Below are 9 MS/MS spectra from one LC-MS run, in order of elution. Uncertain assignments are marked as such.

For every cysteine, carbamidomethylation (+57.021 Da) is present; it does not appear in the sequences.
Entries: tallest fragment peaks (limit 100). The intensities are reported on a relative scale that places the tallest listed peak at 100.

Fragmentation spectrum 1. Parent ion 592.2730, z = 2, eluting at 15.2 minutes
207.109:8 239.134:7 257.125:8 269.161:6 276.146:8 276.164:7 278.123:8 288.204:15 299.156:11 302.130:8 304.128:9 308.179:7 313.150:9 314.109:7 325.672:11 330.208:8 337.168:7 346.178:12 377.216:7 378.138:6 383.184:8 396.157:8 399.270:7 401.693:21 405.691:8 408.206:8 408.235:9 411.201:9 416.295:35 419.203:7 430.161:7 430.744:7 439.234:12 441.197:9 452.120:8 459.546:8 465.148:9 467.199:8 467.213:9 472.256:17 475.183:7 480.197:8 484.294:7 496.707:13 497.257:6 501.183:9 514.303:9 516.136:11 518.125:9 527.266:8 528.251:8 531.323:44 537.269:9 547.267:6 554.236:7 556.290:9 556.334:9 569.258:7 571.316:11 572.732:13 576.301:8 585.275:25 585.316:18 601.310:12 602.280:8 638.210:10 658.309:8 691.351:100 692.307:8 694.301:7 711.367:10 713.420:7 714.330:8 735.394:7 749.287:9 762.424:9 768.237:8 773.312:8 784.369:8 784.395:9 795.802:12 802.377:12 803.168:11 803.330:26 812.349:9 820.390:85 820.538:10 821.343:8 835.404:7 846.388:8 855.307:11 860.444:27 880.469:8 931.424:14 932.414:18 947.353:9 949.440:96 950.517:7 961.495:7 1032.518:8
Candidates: {"SFEECDIRK": "99%"}
Ion assignments:
ion	m/z
y3	416.30
y4	531.32
y5	691.35
y5++	346.18
y6	820.39
y7	949.44
b6	768.24
y3-NH3	399.27
y4-NH3	514.30
y5-H2O++	337.17
y6-H2O	802.38
y6-H2O++	401.69
y7-H2O	931.42
y7-NH3	932.41
b4-H2O	475.18
a2	207.11

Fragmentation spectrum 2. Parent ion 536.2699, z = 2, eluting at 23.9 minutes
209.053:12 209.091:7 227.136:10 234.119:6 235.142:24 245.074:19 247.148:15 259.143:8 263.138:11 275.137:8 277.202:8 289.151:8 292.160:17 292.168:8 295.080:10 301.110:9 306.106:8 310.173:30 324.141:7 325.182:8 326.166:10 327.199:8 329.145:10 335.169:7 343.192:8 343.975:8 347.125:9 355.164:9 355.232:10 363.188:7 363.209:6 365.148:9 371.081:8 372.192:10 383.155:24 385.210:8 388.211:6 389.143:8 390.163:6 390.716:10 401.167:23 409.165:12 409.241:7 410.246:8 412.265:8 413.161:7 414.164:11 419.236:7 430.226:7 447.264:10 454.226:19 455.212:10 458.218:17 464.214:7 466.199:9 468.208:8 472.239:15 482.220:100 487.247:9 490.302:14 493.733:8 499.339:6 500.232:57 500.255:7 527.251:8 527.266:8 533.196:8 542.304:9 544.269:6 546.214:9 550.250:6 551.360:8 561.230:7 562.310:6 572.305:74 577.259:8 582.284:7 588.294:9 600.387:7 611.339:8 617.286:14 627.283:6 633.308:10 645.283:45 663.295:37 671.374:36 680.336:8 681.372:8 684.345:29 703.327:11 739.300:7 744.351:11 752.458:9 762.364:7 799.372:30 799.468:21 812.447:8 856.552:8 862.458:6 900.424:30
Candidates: {"[+42.0106]-ESLAGYVYK": "65%"}
Ion assignments:
ion	m/z
y2	310.17
y3	409.24
y4	572.31
b5	500.23
b6	663.30
b7	762.36
b5-H2O	482.22
b6-H2O	645.28
b7-H2O	744.35
a5	472.24
precursor-H2O++	527.27

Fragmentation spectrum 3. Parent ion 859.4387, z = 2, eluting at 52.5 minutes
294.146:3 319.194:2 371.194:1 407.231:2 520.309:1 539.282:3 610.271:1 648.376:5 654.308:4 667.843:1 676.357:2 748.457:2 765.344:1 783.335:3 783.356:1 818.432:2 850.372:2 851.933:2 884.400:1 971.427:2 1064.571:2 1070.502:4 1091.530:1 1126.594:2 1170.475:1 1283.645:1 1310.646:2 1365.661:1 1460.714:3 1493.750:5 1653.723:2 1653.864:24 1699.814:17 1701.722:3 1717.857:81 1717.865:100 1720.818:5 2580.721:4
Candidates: {"[-17.0265]-QLKGEDETSVQLIM[+15.9949]K": "90%"}
Ion assignments:
ion	m/z
y2	294.15
y3	407.23
y4	520.31
y5	648.38
y9	1064.57
y12	1365.66
y13	1493.75
b5	539.28
b6	654.31
b7	783.36
b8	884.40
b9	971.43
b10	1070.50
b7-H2O	765.34
precursor	1717.87

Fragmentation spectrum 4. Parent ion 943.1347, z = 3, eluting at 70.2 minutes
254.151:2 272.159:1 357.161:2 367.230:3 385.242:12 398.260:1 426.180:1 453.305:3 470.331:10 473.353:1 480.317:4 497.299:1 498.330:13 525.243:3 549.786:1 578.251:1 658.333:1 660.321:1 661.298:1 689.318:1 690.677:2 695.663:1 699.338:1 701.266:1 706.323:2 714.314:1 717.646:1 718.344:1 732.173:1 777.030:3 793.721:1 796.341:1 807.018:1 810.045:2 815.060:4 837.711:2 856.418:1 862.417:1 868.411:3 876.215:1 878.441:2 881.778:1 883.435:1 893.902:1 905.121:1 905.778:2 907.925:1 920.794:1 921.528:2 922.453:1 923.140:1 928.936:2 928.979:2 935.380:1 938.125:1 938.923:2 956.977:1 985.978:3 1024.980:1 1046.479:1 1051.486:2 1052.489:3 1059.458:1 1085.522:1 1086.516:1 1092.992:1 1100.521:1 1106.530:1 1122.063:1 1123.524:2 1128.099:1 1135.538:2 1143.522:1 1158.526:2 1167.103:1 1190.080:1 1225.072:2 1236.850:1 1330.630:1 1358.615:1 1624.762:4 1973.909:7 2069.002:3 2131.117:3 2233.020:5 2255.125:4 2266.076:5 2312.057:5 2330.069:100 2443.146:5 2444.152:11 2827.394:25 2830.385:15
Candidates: {"IGTLLPMQSVYPGITSHVHVQM[+15.9949]CDK": "90%"}
Ion assignments:
ion	m/z
y6	796.34
y14	1624.76
y17	1973.91
y18++	1051.49
y19	2233.02
y20	2330.07
y21	2443.15
b3	272.16
b4	385.24
b5	498.33
b20	2131.12
y20-CH4SO	2266.08
y20-H2O	2312.06
b3-H2O	254.15
b4-H2O	367.23
b5-H2O	480.32
a5	470.33
precursor	2827.39
internal-PMQSVY	706.32
y21 isotope	2444.15

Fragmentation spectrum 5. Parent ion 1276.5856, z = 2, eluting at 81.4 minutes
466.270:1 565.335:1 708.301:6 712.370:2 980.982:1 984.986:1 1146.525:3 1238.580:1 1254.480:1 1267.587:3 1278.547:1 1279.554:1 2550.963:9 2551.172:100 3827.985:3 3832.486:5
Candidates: {"FLTCADPSLQCDYGVIM[+15.9949]VYGVK": "60%"}
Ion assignments:
ion	m/z
y4	466.27
y5	565.34
y6	712.37
y20++	1146.53
b6	708.30
precursor-H2O++	1267.59

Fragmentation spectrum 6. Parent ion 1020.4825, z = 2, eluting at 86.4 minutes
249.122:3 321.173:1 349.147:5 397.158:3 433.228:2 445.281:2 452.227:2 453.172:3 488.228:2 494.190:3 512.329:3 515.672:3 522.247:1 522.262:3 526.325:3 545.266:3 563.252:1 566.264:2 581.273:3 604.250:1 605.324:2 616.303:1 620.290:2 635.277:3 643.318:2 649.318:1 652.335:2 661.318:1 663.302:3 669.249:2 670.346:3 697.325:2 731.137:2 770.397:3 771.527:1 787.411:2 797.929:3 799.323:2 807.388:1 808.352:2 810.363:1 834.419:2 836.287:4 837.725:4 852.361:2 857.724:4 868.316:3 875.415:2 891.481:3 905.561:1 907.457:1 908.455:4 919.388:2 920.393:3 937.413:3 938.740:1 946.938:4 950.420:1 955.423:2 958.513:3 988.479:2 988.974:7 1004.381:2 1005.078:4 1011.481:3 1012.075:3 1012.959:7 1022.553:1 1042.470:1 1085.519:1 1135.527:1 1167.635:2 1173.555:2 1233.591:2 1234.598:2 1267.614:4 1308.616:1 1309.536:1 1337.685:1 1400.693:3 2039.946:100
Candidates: {"FTM[+15.9949]GLNQFSDLTFAEFR": "90%"}
Ion assignments:
ion	m/z
y4	522.26
y6	770.40
y9	1085.52
y16++	946.94
b2	249.12
b4	453.17
b5	566.26
b7	808.35
b8	955.42
b9	1042.47
b6-CH4SO	616.30
b8-H2O	937.41
precursor-CH4SO++	988.48
precursor-H2O++	1011.48
precursor	2039.95

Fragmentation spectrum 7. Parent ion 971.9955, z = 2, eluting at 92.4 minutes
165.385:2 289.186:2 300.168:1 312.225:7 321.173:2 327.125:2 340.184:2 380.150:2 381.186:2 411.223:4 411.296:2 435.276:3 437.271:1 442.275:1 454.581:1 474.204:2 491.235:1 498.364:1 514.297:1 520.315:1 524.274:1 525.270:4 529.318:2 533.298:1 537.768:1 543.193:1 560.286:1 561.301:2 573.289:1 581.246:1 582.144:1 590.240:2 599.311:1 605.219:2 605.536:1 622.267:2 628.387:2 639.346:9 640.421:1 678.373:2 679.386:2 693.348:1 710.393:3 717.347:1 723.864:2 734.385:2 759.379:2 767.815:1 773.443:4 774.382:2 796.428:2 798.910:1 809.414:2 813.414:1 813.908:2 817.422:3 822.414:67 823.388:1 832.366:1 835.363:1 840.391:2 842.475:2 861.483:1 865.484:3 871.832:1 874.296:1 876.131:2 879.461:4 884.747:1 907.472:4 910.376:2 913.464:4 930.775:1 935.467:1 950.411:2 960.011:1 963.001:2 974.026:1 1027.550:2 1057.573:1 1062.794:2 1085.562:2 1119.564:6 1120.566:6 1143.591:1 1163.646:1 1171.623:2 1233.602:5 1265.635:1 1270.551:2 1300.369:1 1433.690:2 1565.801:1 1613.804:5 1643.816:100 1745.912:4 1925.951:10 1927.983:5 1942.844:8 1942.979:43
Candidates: {"WLPLEANPDVMNQFLR": "90%"}
Ion assignments:
ion	m/z
y3	435.28
y7	907.47
y9	1119.56
y9++	560.29
y10	1233.60
y12	1433.69
y12++	717.35
y14	1643.82
y14++	822.41
b2	300.17
b5	639.35
b6	710.39
y14-H2O++	813.41
y14-NH3++	813.91
precursor-H2O++	963.00
precursor	1942.98
internal-PLE	340.18
internal-PLEA	411.22
internal-PLEAN	525.27
y9 isotope	1120.57

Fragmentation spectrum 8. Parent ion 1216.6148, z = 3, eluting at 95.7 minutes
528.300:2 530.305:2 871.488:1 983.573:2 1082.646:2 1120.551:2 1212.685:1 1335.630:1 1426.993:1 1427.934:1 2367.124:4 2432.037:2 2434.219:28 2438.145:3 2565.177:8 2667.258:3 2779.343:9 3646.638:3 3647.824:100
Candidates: {"IDTVVQTLLVEAEGTQETVSHNALLCPAEGPVEK": "60%"}
Ion assignments:
ion	m/z
b5	528.30
b9	983.57
b10	1082.65

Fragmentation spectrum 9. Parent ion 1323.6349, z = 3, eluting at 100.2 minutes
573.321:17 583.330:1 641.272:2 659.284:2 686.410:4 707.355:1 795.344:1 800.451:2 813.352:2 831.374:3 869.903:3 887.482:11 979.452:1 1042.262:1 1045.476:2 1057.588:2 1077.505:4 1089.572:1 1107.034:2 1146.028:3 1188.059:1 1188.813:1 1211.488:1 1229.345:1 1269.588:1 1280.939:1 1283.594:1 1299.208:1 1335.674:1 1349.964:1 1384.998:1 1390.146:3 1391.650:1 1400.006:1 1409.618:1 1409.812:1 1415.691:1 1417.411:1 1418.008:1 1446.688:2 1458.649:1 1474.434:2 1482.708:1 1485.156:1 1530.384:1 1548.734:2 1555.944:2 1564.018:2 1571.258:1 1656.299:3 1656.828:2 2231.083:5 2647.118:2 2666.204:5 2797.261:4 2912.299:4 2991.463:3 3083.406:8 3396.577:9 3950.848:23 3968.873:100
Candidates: {"DVDDTLTAFVLITM[+15.9949]QEAHTICENYDGISNLPESIK": "90%"}
Ion assignments:
ion	m/z
y5	573.32
y6	686.41
y7	800.45
y8	887.48
y10	1057.59
y12	1335.67
y15++	869.90
y23	2666.20
y24++	1390.15
y25++	1446.69
y26	2991.46
b6	659.28
b8	831.37
b10	1077.51
b20	2231.08
b24	2797.26
b25	2912.30
b26++	1485.16
b30	3396.58
b6-H2O	641.27
b8-H2O	813.35
b20-H2O++	1107.03
precursor	3968.87

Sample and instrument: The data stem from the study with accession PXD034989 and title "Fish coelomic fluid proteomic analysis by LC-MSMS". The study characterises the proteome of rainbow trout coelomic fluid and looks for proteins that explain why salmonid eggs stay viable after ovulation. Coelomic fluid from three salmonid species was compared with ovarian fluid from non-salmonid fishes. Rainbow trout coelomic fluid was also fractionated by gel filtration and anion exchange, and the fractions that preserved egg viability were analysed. The proteins had been digested by trypsin. The instrument in this experiment was timsTOF Pro.